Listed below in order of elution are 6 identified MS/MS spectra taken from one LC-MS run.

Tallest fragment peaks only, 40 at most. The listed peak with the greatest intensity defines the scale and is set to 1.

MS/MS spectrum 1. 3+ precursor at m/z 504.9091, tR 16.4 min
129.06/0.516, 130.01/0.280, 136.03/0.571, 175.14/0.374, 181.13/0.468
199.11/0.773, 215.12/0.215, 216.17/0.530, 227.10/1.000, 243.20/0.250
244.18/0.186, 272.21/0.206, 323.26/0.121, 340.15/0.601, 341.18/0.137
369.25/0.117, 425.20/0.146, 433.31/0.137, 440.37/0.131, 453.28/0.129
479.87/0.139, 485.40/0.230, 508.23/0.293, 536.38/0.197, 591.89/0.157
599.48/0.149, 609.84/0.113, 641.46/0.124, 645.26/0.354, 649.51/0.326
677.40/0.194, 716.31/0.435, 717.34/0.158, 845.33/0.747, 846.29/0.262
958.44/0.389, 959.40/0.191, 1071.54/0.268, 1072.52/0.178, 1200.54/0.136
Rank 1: SQPELIEAHTCER
Estimated confidence: 90%
Neutral mass: 1511.705 Da
Identified fragments:
129.06/0.516 (none), 130.01/0.280 (none), 136.03/0.571 (none), 175.14/0.374 (y1), 181.13/0.468 (none)
199.11/0.773 (b2-NH3), 215.12/0.215 (none), 216.17/0.530 (b2), 227.10/1.000 (none), 243.20/0.250 (none)
244.18/0.186 (none), 272.21/0.206 (none), 323.26/0.121 (y5++), 340.15/0.601 (none), 341.18/0.137 (none)
369.25/0.117 (none), 425.20/0.146 (b4-NH3), 433.31/0.137 (y11+++), 440.37/0.131 (none), 453.28/0.129 (none)
479.87/0.139 (y8++), 485.40/0.230 (none), 508.23/0.293 (y4), 536.38/0.197 (y9++), 591.89/0.157 (y10-H2O++)
599.48/0.149 (none), 609.84/0.113 (none), 641.46/0.124 (none), 645.26/0.354 (y5), 649.51/0.326 (y11++)
677.40/0.194 (none), 716.31/0.435 (y6), 717.34/0.158 (y6 M+1), 845.33/0.747 (y7), 846.29/0.262 (y7 M+1)
958.44/0.389 (y8), 959.40/0.191 (y8 M+1), 1071.54/0.268 (y9), 1072.52/0.178 (y9 M+1), 1200.54/0.136 (y10)

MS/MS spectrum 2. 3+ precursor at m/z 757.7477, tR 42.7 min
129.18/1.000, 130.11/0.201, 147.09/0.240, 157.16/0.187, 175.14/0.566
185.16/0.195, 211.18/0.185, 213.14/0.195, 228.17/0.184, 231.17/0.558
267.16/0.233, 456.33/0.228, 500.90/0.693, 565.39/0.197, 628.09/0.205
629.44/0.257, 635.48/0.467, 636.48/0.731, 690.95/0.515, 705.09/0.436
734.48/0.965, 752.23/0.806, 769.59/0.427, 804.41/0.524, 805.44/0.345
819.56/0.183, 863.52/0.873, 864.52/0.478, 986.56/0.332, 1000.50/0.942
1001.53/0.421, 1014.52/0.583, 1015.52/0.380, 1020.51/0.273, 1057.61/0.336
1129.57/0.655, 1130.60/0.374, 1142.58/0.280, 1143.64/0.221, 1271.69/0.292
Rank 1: AIRDYQGPLKEHEVTIFVR
Estimated confidence: 99%
Chemical formula: C103H163N29O29; Error: +1.8 ppm; Neutral mass: 2270.221 Da
Identified fragments:
129.18/1.000 (none), 130.11/0.201 (none), 147.09/0.240 (none), 157.16/0.187 (a2 or y1-H2O), 175.14/0.566 (y1)
185.16/0.195 (b2), 211.18/0.185 (y3++), 213.14/0.195 (none), 228.17/0.184 (none), 231.17/0.558 (none)
267.16/0.233 (none), 456.33/0.228 (b4), 500.90/0.693 (y8++), 565.39/0.197 (y9++), 628.09/0.205 (none)
629.44/0.257 (y10++), 635.48/0.467 (y5), 636.48/0.731 (b11++), 690.95/0.515 (none), 705.09/0.436 (b12++)
734.48/0.965 (y6), 752.23/0.806 (none), 769.59/0.427 (b13++), 804.41/0.524 (b7), 805.44/0.345 (b7 M+1)
819.56/0.183 (none), 863.52/0.873 (y7), 864.52/0.478 (y7 M+1), 986.56/0.332 (none), 1000.50/0.942 (y8)
1001.53/0.421 (y8 M+1), 1014.52/0.583 (b9), 1015.52/0.380 (b9 M+1), 1020.51/0.273 (none), 1057.61/0.336 (none)
1129.57/0.655 (y9), 1130.60/0.374 (y9 M+1), 1142.58/0.280 (b10), 1143.64/0.221 (b10 M+1), 1271.69/0.292 (b11)

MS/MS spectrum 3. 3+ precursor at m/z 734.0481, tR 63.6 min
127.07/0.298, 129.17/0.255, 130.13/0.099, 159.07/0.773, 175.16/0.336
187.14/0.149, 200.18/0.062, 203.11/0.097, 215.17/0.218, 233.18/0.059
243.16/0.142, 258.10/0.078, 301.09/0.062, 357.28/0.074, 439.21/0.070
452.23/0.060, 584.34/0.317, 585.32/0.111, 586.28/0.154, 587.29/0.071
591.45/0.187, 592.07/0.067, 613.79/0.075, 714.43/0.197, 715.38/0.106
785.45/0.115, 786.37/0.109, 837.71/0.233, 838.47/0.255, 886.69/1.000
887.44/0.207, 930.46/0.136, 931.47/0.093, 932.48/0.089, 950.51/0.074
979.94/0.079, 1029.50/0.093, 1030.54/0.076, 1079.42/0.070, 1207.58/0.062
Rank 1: ELWPPEKLQEIEEFKER
Estimated confidence: 90%
Chemical formula: C101H154N24O31; Error: +0.6 ppm; Neutral mass: 2199.122 Da
Identified fragments:
127.07/0.298 (none), 129.17/0.255 (none), 130.13/0.099 (none), 159.07/0.773 (immonium W), 175.16/0.336 (y1)
187.14/0.149 (none), 200.18/0.062 (none), 203.11/0.097 (none), 215.17/0.218 (a2 or b3++), 233.18/0.059 (none)
243.16/0.142 (b2), 258.10/0.078 (none), 301.09/0.062 (none), 357.28/0.074 (none), 439.21/0.070 (none)
452.23/0.060 (none), 584.34/0.317 (none), 585.32/0.111 (none), 586.28/0.154 (none), 587.29/0.071 (none)
591.45/0.187 (y14+++), 592.07/0.067 (none), 613.79/0.075 (none), 714.43/0.197 (none), 715.38/0.106 (none)
785.45/0.115 (none), 786.37/0.109 (none), 837.71/0.233 (y6 or y13++), 838.47/0.255 (none), 886.69/1.000 (y14++)
887.44/0.207 (none), 930.46/0.136 (none), 931.47/0.093 (none), 932.48/0.089 (none), 950.51/0.074 (y7)
979.94/0.079 (y15++), 1029.50/0.093 (none), 1030.54/0.076 (none), 1079.42/0.070 (y8), 1207.58/0.062 (y9)

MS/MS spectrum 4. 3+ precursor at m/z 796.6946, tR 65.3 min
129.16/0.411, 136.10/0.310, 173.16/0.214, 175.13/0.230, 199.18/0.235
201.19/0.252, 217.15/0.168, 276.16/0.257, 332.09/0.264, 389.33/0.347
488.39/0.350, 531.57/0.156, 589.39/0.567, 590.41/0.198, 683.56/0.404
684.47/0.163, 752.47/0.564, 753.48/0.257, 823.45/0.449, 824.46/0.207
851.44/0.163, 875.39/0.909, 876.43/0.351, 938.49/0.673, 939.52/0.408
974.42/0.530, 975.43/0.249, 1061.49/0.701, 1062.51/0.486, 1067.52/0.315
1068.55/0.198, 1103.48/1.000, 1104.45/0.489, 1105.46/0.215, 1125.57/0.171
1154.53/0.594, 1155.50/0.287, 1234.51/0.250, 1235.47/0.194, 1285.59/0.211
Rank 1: IRCEEEDVEMSEDAYTVLTR
Estimated confidence: 90%
Neutral mass: 2387.062 Da
Identified fragments:
129.16/0.411 (none), 136.10/0.310 (immonium Y), 173.16/0.214 (none), 175.13/0.230 (y1), 199.18/0.235 (none)
201.19/0.252 (none), 217.15/0.168 (none), 276.16/0.257 (y2), 332.09/0.264 (none), 389.33/0.347 (y3)
488.39/0.350 (y4), 531.57/0.156 (none), 589.39/0.567 (y5), 590.41/0.198 (y5 M+1), 683.56/0.404 (none)
684.47/0.163 (none), 752.47/0.564 (y6), 753.48/0.257 (y6 M+1), 823.45/0.449 (y7), 824.46/0.207 (y7 M+1)
851.44/0.163 (none), 875.39/0.909 (b7), 876.43/0.351 (b7 M+1), 938.49/0.673 (y8), 939.52/0.408 (y8 M+1)
974.42/0.530 (b8), 975.43/0.249 (b8 M+1), 1061.49/0.701 (none), 1062.51/0.486 (none), 1067.52/0.315 (y9)
1068.55/0.198 (y9 M+1), 1103.48/1.000 (b9), 1104.45/0.489 (b9 M+1), 1105.46/0.215 (none), 1125.57/0.171 (none)
1154.53/0.594 (y10), 1155.50/0.287 (y10 M+1), 1234.51/0.250 (b10), 1235.47/0.194 (b10 M+1), 1285.59/0.211 (y11)

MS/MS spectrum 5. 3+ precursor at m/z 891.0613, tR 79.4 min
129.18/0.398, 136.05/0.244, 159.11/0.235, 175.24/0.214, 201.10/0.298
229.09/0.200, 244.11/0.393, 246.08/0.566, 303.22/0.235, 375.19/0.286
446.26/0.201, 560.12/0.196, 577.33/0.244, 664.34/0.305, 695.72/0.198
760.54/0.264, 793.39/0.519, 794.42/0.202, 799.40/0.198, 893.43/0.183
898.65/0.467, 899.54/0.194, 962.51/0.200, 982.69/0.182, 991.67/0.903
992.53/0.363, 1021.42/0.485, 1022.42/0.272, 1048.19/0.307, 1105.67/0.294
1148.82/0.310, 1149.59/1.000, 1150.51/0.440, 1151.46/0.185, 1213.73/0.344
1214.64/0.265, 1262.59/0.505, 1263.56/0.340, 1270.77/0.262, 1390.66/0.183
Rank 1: MNESDIWFEEKLQEVECEEQR
Estimated confidence: 90%
Neutral mass: 2670.162 Da
Identified fragments:
129.18/0.398 (none), 136.05/0.244 (none), 159.11/0.235 (immonium W), 175.24/0.214 (y1), 201.10/0.298 (none)
229.09/0.200 (b2-NH3), 244.11/0.393 (none), 246.08/0.566 (b2), 303.22/0.235 (y2), 375.19/0.286 (b3)
446.26/0.201 (none), 560.12/0.196 (none), 577.33/0.244 (b5), 664.34/0.305 (y5), 695.72/0.198 (y11++)
760.54/0.264 (y12++), 793.39/0.519 (y6), 794.42/0.202 (y6 M+1), 799.40/0.198 (none), 893.43/0.183 (none)
898.65/0.467 (y14++), 899.54/0.194 (none), 962.51/0.200 (none), 982.69/0.182 (y15-H2O++), 991.67/0.903 (y15++)
992.53/0.363 (none), 1021.42/0.485 (y8), 1022.42/0.272 (y8 M+1), 1048.19/0.307 (y16++), 1105.67/0.294 (y17++)
1148.82/0.310 (y18++), 1149.59/1.000 (y9), 1150.51/0.440 (y9 M+1), 1151.46/0.185 (none), 1213.73/0.344 (y19++)
1214.64/0.265 (none), 1262.59/0.505 (y10), 1263.56/0.340 (y10 M+1), 1270.77/0.262 (y20++), 1390.66/0.183 (y11)

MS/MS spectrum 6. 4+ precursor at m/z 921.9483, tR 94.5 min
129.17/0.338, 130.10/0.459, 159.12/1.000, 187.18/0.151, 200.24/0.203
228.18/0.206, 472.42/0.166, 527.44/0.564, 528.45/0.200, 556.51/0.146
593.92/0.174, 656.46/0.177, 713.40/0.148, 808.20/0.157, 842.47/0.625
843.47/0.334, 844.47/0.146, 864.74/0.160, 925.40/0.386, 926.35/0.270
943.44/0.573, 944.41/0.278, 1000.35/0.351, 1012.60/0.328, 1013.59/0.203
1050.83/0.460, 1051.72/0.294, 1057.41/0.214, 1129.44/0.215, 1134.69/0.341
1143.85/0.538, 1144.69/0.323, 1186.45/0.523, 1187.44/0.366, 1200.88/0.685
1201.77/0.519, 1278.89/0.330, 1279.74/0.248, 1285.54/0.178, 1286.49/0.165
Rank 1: HTQENCETWGVNGETGTLVDMKELGIWEPLAVK
Estimated confidence: 90%
Neutral mass: 3683.764 Da
Identified fragments:
129.17/0.338 (y1-H2O), 130.10/0.459 (y1-NH3), 159.12/1.000 (immonium W), 187.18/0.151 (none), 200.24/0.203 (none)
228.18/0.206 (y2-H2O), 472.42/0.166 (b8++), 527.44/0.564 (y5), 528.45/0.200 (y5 M+1), 556.51/0.146 (none)
593.92/0.174 (b10++), 656.46/0.177 (y6), 713.40/0.148 (b6), 808.20/0.157 (none), 842.47/0.625 (y7)
843.47/0.334 (y7 M+1), 844.47/0.146 (none), 864.74/0.160 (y15++), 925.40/0.386 (b8-H2O), 926.35/0.270 (none)
943.44/0.573 (b8), 944.41/0.278 (b8 M+1), 1000.35/0.351 (y18++), 1012.60/0.328 (y9), 1013.59/0.203 (y9 M+1)
1050.83/0.460 (y19++), 1051.72/0.294 (none), 1057.41/0.214 (none), 1129.44/0.215 (b9), 1134.69/0.341 (none)
1143.85/0.538 (y21++), 1144.69/0.323 (none), 1186.45/0.523 (b10), 1187.44/0.366 (b10 M+1), 1200.88/0.685 (y22++)
1201.77/0.519 (none), 1278.89/0.330 (y24++), 1279.74/0.248 (none), 1285.54/0.178 (b11), 1286.49/0.165 (b11 M+1)

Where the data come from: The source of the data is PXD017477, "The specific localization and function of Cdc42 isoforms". Organism: Homo sapiens. Experimental condition: strain: HEK; material: cell lysate; extract: GFP-Trap immunoprecipitation, on-bead trypsin/LysC digest; time: 2 days after transfection. Digested with trypsin. Measured on Orbitrap Fusion (HCD). MS2 resolution: low (0.5 m/z tolerance).